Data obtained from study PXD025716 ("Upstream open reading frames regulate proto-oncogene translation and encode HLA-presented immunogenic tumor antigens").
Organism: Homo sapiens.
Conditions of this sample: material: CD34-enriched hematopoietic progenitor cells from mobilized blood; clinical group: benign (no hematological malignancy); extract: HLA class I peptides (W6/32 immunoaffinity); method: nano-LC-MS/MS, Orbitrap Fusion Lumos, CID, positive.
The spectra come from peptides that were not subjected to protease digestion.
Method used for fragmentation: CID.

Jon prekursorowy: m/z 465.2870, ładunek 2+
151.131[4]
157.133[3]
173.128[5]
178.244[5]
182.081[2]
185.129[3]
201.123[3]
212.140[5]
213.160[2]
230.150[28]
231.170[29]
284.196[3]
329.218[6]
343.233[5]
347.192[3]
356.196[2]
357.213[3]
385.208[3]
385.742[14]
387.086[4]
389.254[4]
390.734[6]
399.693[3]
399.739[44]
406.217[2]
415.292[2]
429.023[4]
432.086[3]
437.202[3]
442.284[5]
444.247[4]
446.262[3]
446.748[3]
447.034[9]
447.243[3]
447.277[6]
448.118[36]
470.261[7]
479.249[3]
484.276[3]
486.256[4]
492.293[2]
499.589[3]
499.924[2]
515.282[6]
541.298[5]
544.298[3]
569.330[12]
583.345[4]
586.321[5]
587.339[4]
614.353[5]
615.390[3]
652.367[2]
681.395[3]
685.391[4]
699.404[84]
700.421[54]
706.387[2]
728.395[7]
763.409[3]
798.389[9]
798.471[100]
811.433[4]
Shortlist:
#1 TKIGDAIVL	near certain, 99%
Elemental formula: C42H76N10O13
Precursor mass error: +0.1 ppm
Source protein: DNA polymerase epsilon subunit 2 (POLE2, P56282)
Protein positions: 176-184
Precursor neutral mass: 928.559 Da
Assignments:
157.133  int AI-CO
185.129  int AI
212.140  b2-H2O
213.160  y2-H2O
230.150  b2
231.170  y2
284.196  int AIV
343.233  b3
390.734  b8-H2O 2+
399.739  b8 2+
415.292  y4
515.282  b5
569.330  y6-H2O
586.321  b6
587.339  y6
681.395  b7-H2O
699.404  b7
700.421  y7
798.471  b8